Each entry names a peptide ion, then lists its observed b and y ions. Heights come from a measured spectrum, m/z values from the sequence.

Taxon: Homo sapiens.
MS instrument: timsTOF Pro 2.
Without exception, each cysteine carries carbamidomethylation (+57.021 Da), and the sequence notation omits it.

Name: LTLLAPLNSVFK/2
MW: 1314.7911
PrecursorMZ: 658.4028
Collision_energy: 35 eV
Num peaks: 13
294.181 22 y2
328.223 33 b3
393.250 40 y3
441.307 26 b4
480.282 42 y4
512.344 57 b5
594.325 41 y5
707.409 48 y6
804.461 100 y7
875.499 81 y8
988.583 70 y9
1101.667 53 y10
1202.714 16 y11

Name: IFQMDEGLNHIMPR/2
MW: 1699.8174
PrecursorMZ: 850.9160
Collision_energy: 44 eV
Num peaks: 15
261.160 38 b2
403.212 100 y3
516.296 63 y4
635.286 12 b5
653.355 69 y5
767.398 30 y6
821.350 65 b7
880.482 50 y7
937.504 31 y8
1066.546 41 y9
1181.573 42 y10
1298.620 34 b11
1312.614 5 y11
1429.660 30 b12
1440.672 33 y12

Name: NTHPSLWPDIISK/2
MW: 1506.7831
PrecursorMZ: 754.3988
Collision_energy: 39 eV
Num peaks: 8
347.229 82 y3
353.157 66 b3
672.393 85 y6
836.405 100 b7
858.472 81 y7
1058.588 62 y9
1155.641 78 y10
1161.569 62 b10

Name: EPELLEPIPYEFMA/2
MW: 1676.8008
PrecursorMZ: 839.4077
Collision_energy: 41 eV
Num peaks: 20
221.095 10 y2
227.103 6 b2
356.145 8 b3
368.164 4 y3
469.229 14 b4
497.206 9 y4
582.313 24 b5
660.270 4 y5
711.356 68 b6
757.323 33 y6
808.409 18 b7
870.407 4 y7
921.493 100 b8
967.459 6 y8
1018.546 2 b9
1096.502 2 y9
1181.609 12 b10
1209.586 8 y10
1310.651 9 b11
1457.720 3 b12

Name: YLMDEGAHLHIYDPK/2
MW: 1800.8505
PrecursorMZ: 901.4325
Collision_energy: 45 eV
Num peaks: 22
244.166 68 y2
277.155 28 b2
359.193 69 y3
408.195 40 b3
522.256 75 y4
523.222 38 b4
635.340 17 y5
652.265 34 b5
772.399 85 y6
780.323 36 b7
885.483 34 y7
917.382 21 b8
1022.542 4 y8
1030.466 100 b9
1093.579 27 y9
1150.600 41 y10
1167.525 35 b10
1279.643 32 y11
1280.609 31 b11
1394.670 29 y12
1443.673 24 b12
1558.699 18 b13

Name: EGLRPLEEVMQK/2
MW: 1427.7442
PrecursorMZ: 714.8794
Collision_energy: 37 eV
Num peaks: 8
406.212 33 y3
456.257 80 b4
795.436 67 b7
876.450 33 y7
924.479 71 b8
1023.547 100 b9
1154.587 29 b10
1282.646 32 b11

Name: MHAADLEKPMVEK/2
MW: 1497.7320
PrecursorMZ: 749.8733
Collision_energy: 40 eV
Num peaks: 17
269.107 88 b2
276.155 58 y2
340.144 53 b3
411.181 34 b4
506.264 100 y4
526.208 78 b5
603.317 62 y5
731.412 32 y6
768.334 36 b7
860.455 82 y7
896.429 38 b8
973.539 84 y8
1088.566 36 y9
1124.523 32 b10
1159.603 42 y10
1223.591 27 b11
1230.640 99 y11